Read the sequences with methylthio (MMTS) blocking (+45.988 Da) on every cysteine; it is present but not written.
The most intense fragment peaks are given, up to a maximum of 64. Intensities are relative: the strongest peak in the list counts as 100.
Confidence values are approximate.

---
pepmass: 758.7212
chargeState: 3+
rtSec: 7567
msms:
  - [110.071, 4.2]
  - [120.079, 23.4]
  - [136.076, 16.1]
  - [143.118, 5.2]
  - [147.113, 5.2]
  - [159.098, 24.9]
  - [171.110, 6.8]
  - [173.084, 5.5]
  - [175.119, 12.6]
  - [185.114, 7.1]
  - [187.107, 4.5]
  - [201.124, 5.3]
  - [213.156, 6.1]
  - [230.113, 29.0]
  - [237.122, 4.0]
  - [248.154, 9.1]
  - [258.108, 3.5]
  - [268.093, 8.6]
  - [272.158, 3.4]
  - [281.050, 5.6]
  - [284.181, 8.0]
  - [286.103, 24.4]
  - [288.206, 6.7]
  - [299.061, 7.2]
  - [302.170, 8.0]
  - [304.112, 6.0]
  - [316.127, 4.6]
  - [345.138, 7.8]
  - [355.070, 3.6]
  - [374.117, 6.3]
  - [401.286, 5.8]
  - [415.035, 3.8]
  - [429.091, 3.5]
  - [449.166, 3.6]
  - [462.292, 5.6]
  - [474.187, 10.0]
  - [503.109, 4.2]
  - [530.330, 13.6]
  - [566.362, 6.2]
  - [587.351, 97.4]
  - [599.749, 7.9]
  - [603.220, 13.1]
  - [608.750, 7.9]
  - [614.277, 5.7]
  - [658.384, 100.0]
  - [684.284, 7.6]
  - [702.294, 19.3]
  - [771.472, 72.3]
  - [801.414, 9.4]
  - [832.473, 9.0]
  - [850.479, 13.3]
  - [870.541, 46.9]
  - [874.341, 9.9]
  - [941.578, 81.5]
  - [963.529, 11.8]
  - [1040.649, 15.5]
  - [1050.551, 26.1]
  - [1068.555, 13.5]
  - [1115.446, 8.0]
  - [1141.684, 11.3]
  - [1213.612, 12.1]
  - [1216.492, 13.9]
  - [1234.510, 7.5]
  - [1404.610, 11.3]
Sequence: TQDEEVGDGTTTVAVLAGELLR - confident, 99%
Elemental formula: C95H160N26O38; Calculated monoisotopic mass: 2273.1387 Da; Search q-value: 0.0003; Measured neutral mass: 2273.142 Da; Stretches of unproven order: T1-Q2, G7-D8, G9-T11
Assignments: 175.119: y1+ | 201.124: internal TV | 230.113: b2+ | 258.108: internal AGE | 272.158: internal TVA | 288.206: y2+ | 302.170: internal TTV | 345.138: b3+ | 374.117: internal DEE | 401.286: y3+ | 462.292: y9-H2O++ | 474.187: b4+ | 530.330: y4+ | 587.351: y5+ | 603.220: b5+ | 658.384: y6+ | 684.284: b6-H2O+ | 702.294: b6+ | 771.472: y7+ | 870.541: y8+ | 874.341: b8+ | 941.578: y9+ | 1040.649: y10+ | 1115.446: b11-H2O+ | 1141.684: y11+ | 1216.492: b12-H2O+ | 1234.510: b12+ | 1404.610: b14+

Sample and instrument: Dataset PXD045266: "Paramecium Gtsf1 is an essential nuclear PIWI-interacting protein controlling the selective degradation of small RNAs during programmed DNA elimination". The specimen is from Paramecium triaurelia. Sample details: strain: 51; material: whole cells; time: about 1.5 h before onset of autogamy; extract: anti-FLAG immunoprecipitation. The proteins had been digested by trypsin. Note that the instrument was LTQ Orbitrap Elite.